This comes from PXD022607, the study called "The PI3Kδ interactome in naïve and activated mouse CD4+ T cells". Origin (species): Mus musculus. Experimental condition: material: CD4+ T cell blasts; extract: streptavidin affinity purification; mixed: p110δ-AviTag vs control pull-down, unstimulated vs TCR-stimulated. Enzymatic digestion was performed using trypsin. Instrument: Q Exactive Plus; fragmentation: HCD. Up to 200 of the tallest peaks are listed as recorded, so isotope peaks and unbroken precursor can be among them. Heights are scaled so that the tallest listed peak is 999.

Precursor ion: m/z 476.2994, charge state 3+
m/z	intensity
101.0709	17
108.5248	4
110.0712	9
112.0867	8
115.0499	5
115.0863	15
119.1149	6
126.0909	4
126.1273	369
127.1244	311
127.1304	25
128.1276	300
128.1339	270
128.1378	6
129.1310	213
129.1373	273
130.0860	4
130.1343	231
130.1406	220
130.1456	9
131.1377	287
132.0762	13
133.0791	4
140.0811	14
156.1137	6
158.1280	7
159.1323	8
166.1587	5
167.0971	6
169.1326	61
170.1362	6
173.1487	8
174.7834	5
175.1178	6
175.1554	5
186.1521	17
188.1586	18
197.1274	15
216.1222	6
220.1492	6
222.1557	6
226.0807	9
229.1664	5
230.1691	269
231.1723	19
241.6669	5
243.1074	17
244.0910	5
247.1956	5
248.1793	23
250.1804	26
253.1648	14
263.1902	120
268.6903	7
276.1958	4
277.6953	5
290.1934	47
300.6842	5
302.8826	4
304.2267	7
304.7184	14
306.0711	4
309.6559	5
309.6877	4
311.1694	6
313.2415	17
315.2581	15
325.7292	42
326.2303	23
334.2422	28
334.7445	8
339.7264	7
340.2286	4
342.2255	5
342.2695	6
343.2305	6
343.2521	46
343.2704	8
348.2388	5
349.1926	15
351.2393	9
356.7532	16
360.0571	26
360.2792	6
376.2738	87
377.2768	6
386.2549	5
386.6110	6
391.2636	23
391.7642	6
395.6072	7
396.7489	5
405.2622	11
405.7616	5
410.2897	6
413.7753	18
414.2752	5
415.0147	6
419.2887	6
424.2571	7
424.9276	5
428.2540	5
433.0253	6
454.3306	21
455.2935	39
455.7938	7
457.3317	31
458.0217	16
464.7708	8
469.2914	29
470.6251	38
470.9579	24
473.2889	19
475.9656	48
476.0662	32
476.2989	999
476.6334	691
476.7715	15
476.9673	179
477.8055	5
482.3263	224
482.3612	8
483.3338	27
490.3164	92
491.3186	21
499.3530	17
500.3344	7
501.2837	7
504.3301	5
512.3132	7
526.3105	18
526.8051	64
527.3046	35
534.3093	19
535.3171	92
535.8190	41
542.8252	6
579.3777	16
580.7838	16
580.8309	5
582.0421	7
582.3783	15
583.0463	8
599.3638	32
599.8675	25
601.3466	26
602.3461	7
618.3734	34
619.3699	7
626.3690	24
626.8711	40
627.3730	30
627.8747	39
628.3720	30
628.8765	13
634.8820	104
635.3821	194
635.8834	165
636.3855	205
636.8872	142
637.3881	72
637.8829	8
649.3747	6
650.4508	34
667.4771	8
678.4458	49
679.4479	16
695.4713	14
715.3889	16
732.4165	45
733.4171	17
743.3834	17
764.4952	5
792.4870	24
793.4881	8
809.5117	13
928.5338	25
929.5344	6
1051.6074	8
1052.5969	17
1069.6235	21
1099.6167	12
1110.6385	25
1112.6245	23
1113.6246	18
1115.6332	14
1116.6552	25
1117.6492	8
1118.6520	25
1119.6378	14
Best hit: [TMT6plex]-LRPVNQNK[TMT6plex] 0.99
Mods: a TMT 6/10/11-plex tag on the N-terminus and a TMT 6/10/11-plex tag on K8; Monoisotopic mass: 1425.8822 Da; Precursor mass error: -4.1 ppm; Cleavages seen: 6 of 7; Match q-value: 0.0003; Protein match: RNA-binding protein FXR1 (Fxr1, Q61584); Residues: 112-119; Organism: Mus musculus
Fragment annotation: 376.27 (y1), 490.32 (y2), 618.37 (y3), 309.69 (y3^2+), 732.42 (y4), 928.53 (y6), 464.77 (y6^2+), 542.83 (y7^2+), 343.25 (b1), 499.35 (b2), 250.18 (b2^2+), 695.47 (b4), 348.24 (b4^2+), 809.51 (b5), 405.26 (b5^2+), 469.29 (b6^2+), 1051.61 (b7), 526.31 (b7^2+), 473.29 (y2-17), 601.35 (y3-17), 715.39 (y4-17), 534.31 (y7-17^2+), 482.33 (b2-17), 241.67 (b2-17^2+), 579.38 (b3-17), 290.19 (b3-17^2+), 678.45 (b4-17), 339.73 (b4-17^2+), 792.49 (b5-17), 396.75 (b5-17^2+), 315.26 (a1), 667.48 (a4), 470.63 (prec-17^3+), 476.30 (prec^3+), 311.17 (internal PVN), 101.07 (immonium Q), 112.09 (immonium R-17), 230.17 (tag ion), 126.13 (reporter), 127.12 (reporter), 127.13 (reporter), 128.13 (reporter), 128.13 (reporter), 128.14 (reporter), 129.13 (reporter), 129.14 (reporter), 130.13 (reporter), 130.14 (reporter), 130.15 (reporter), 131.14 (reporter), 231.17 (tag ion 13C), 340.23 (b4-17^2+ 13C), 377.28 (y1 13C), 405.76 (b5^2+ 13C), 470.96 (prec-17^3+ 13C), 476.63 (prec^3+ 13C), 476.97 (prec^3+ 13C2), 483.33 (b2-17 13C), 491.32 (y2 13C), 602.35 (y3-17 13C), 679.45 (b4-17 13C), 733.42 (y4 13C), 793.49 (b5-17 13C), 929.53 (y6 13C)